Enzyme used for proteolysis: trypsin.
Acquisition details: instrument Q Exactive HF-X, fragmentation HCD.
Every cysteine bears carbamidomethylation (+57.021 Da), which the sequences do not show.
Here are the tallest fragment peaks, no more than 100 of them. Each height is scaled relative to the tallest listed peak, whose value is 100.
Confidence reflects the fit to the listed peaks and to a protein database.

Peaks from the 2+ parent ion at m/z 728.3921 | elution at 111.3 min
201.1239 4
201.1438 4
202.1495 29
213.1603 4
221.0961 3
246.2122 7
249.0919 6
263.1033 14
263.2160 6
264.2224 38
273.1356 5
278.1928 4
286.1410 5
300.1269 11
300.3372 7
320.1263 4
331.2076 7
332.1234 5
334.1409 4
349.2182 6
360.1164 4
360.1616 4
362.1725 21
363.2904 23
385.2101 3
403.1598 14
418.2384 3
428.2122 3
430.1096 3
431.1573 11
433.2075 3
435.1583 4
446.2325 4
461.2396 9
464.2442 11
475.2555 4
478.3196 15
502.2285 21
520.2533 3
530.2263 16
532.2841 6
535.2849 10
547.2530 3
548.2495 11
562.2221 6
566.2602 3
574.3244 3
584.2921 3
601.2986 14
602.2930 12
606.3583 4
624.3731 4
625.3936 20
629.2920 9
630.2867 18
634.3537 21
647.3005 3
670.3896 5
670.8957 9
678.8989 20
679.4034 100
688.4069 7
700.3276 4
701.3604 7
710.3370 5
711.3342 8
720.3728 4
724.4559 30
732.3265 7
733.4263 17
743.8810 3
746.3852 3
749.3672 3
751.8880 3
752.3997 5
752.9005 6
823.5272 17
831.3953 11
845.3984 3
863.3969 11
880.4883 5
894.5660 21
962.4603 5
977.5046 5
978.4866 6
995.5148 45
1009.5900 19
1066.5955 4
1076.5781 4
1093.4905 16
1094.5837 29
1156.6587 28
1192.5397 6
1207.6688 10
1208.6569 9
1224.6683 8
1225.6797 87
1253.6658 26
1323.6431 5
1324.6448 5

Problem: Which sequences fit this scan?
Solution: K(+4.03)S(+79.97)FDAVVFDVLK(+4.03), 99%

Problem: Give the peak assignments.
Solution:
mz,ion
679.4034,p-H3PO4²⁺
1225.6797,y11-H3PO4
995.5148,b9-H3PO4
264.2224,y2
724.4559,y6
202.1495,b2-H3PO4
1094.5837,b10-H3PO4
1156.6587,y10
363.2904,y3
362.1725,int. VFD
894.5660,y8
634.3537,b6-H3PO4
625.3936,y5
1009.5900,y9
733.4263,b7-H3PO4
823.5272,y7
1093.4905,b9
478.3196,y4
263.1033,int. FD
831.3953,b7
464.2442,b4-H3PO4
300.1269,b2
535.2849,b5-H3PO4
1207.6688,b11-H3PO4
461.2396,int. VVFD
732.3265,b6
246.2122,y2-H2O
349.2182,b3-H3PO4
562.2221,b4
880.4883,b8-H3PO4
1324.6448,y11 isotope
286.1410,int. DAV
1323.6431,y11
213.1603,int. VL
334.1409,int. FDA
475.2555,int. FDVL
385.2101,int. DAVV
433.2075,int. FDAV
547.2530,b9²⁺

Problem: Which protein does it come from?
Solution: Ras-specific guanine nucleotide-releasing factor RalGPS2 (RALGPS2, Q86X27), residues 36 to 47.

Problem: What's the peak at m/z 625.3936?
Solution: m/z 625.3936 is assigned as y5, that is, the last 5 residues (FDVLK), charge 1+.

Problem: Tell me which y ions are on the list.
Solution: y2, y3, y4, y5, y6, y7, y8, y9, y10 and y11.

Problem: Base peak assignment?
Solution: You are looking at p-H3PO4²⁺ at m/z 679.4034, which corresponds to the whole peptide after loss of phosphoric acid.